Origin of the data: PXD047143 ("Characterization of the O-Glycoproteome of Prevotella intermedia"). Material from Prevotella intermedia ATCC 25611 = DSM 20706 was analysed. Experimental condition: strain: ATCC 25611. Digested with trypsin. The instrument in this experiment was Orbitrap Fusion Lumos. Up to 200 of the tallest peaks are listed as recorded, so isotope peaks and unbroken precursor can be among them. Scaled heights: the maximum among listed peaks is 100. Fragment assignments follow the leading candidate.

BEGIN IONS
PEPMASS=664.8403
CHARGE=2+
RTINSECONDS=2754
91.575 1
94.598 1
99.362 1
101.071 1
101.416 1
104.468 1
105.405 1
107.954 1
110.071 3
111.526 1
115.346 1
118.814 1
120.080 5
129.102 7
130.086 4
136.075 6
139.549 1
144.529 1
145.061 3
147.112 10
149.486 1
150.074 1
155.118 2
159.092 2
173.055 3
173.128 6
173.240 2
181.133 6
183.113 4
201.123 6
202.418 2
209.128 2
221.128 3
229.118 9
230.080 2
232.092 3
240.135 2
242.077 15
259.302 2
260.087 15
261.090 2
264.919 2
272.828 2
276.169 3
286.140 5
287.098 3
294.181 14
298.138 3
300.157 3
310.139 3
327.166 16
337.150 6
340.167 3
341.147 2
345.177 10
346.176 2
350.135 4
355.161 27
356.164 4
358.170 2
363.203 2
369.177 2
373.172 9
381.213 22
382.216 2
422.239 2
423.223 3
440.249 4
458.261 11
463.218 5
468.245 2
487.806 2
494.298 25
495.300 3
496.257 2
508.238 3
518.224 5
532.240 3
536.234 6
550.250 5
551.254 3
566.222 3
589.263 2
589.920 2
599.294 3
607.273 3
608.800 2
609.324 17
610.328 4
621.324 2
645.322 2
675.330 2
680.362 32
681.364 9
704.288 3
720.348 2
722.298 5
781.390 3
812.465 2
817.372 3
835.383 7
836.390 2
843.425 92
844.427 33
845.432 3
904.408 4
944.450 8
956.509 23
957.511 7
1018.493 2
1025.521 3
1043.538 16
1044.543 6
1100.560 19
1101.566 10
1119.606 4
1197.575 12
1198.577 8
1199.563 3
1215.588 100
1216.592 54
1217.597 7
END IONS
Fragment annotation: immonium F = 120.08, y1-H2O = 129.10, y1-NH3 = 130.09, immonium Y = 136.08, internal GS = 145.06, y1 = 147.11, internal N(+0.98)G = 173.06, a2 = 201.12, b2 = 229.12, internal N(+0.98)GS-H2O = 242.08, internal N(+0.98)GS = 260.09, internal N(+0.98)GS iso1 = 261.09, y2-H2O = 276.17, b3 = 286.14, y2 = 294.18, internal ADL = 300.16, a4 = 345.18, internal YAD = 350.14, b4-H2O = 355.16, b4-H2O iso1 = 356.16, y3-H2O = 363.20, b4 = 373.17, y3 = 381.21, y3 iso1 = 382.22, internal LYAD = 463.22, b5-H2O = 468.25, y4 = 494.30, y4 iso1 = 495.30, y11-H2O++ = 599.29, y5 = 609.32, y5 iso1 = 610.33, y6 = 680.36, y6 iso1 = 681.36, b8-H2O = 817.37, b8 = 835.38, b8 iso1 = 836.39, y7 = 843.43, y7 iso1 = 844.43, y7 iso2 = 845.43, y8 = 956.51, y8 iso1 = 957.51, y9-H2O = 1025.52, y9 = 1043.54, y9 iso1 = 1044.54, y10 = 1100.56, y10 iso1 = 1101.57, y11-H2O = 1197.58, y11-H2O iso1 = 1198.58, y11 = 1215.59, y11 iso1 = 1216.59, y11 iso2 = 1217.60
Sequence: IN(+0.98)GSLYADLSFK
Certainty: 50%
Alternatives: IN(+0.98)GSIYADLSFK (50%)
Observed mass: 1327.666 Da